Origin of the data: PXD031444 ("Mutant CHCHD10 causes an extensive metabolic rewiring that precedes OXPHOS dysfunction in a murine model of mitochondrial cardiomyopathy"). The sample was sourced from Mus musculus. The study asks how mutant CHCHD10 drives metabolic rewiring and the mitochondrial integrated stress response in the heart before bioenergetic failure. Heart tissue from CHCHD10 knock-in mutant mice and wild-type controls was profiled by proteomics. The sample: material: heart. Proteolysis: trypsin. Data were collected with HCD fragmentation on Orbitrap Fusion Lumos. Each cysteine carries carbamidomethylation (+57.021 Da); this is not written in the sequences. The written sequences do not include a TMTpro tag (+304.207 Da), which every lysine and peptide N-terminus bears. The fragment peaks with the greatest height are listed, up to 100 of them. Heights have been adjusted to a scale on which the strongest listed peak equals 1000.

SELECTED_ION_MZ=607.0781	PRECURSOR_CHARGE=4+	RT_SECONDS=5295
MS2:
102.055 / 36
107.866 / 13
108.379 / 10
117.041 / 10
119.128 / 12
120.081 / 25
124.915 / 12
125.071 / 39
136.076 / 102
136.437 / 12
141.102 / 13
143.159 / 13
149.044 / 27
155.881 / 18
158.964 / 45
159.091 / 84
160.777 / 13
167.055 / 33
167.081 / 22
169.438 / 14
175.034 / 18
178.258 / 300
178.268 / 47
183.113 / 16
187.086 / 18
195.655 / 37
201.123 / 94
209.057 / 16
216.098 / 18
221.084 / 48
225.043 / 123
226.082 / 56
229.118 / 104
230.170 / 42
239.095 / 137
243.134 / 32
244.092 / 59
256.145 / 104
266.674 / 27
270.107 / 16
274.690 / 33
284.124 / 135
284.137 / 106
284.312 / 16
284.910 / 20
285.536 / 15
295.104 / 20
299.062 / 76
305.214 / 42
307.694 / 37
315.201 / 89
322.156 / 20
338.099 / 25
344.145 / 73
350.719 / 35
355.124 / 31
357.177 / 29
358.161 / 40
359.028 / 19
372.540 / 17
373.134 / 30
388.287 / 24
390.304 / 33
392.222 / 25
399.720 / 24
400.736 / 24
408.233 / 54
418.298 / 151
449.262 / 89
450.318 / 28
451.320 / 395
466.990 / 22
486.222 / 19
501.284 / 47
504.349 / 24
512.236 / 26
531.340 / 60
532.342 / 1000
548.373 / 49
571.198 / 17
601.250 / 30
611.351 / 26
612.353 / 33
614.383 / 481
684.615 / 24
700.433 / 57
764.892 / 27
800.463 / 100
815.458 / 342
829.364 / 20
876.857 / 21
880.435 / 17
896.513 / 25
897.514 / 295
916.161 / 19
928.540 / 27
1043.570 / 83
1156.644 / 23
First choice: INPADIDLENEPWYK (near certain)
Mods: only the fixed ones
Chemical formula: C99[13C]14H171N21[15N]4O33
Precursor mass error: +0.4 ppm
Backbone bonds with an ion: 11 of 14
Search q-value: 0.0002
Residues the ladder does not order: P3-A4, E9-E11
Fragment ions: y1 = 451.320, y2 = 614.383, y2 2+ = 307.694, y3 = 800.463, y3 2+ = 400.736, y4 = 897.514, y4 2+ = 449.262, b1 = 418.298, b2 = 532.342, b4 = 700.433, b5 = 815.458, b6 = 928.540, b7 = 1043.570, b8 = 1156.644, y3-NH3 2+ = 392.222, a1 = 390.304, a2 = 504.349, internal-DI-CO = 201.123, internal-EN-CO = 216.098, internal-EN-H2O = 226.082, internal-DI = 229.118, internal-LE = 243.134, internal-EN = 244.092, internal-PW-CO = 256.145, internal-PAD = 284.124, internal-PW = 284.137, internal-DID = 344.145, internal-ENE-H2O = 355.124, internal-LEN = 357.177, internal-DLE = 358.161, internal-ENE = 373.134, internal-LENE = 486.222, internal-PADID = 512.236, imm. E = 102.055, imm. Y = 136.076, imm. W = 159.091, cleaved tag = 305.214